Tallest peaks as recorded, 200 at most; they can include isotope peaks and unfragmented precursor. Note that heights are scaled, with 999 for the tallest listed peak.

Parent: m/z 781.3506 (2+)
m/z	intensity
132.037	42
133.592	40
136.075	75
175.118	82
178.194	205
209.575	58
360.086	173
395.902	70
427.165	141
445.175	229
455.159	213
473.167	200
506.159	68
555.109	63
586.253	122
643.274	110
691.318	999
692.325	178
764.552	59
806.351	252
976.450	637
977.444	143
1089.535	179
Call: C(pyrocam)ESLLGLDPATC(cam)SR
Conf.: 70%
Precursor neutral mass: 1560.687 Da
Ion assignments:
  175.118 y1
  691.318 y6
  806.351 y7
  976.450 y9
  1089.535 y10
  360.086 b3
  473.167 b4
  586.253 b5
  643.274 b6
  455.159 b4-H2O
  445.175 a4
  692.325 y6 13C
  977.444 y9 13C

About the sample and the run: The sample was sourced from Homo sapiens. Cleaved with trypsin. Instrument: Orbitrap Fusion Lumos.